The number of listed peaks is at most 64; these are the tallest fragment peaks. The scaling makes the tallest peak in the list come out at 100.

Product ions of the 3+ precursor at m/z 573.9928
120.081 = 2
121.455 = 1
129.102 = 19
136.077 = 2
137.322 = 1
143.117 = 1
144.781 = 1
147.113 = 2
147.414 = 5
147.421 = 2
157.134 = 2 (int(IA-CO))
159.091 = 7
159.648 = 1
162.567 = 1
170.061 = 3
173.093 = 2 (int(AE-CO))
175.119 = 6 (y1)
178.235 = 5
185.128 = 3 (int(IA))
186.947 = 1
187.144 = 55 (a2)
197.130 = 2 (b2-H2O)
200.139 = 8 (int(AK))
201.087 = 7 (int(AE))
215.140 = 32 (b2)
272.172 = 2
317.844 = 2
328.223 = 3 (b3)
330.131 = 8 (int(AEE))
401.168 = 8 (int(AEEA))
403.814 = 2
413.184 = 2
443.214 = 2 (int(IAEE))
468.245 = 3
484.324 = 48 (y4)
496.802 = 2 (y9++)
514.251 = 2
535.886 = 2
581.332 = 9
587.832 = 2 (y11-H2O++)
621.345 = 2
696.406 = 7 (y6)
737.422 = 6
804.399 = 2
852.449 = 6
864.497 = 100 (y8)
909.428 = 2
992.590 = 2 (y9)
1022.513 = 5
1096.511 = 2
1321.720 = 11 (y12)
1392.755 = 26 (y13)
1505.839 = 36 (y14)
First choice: TLIAEEAKPAPDPLVR
Chance of being right: 99%
Molecular formula: C77H130N20O24
Precursor mass error: -0.1 ppm
Intensity explained: 78%
Backbone bonds with an ion: 8 of 15
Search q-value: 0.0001
Neutral mass: 1718.957 Da

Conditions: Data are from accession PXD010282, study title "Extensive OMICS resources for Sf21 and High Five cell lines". Species listed for the study: Spodoptera frugiperda and Trichoplusia ni. Proteogenomic resource study building genome assemblies and gene predictions for the insect cell lines Sf21 (Spodoptera frugiperda) and High Five (Trichoplusia ni). Deep proteomes of each cell line were acquired to validate predicted genes; there is no experimental treatment. The sample: strain: High Five; material: cells; extract: tryptic peptides, high pH reversed-phase prefractionated; method: MaxQuant Andromeda peak list, HCD FTMS. For digestion, trypsin was used. The peak lists were processed by MaxQuant, which moves fragments of known charge to their 1+ m/z.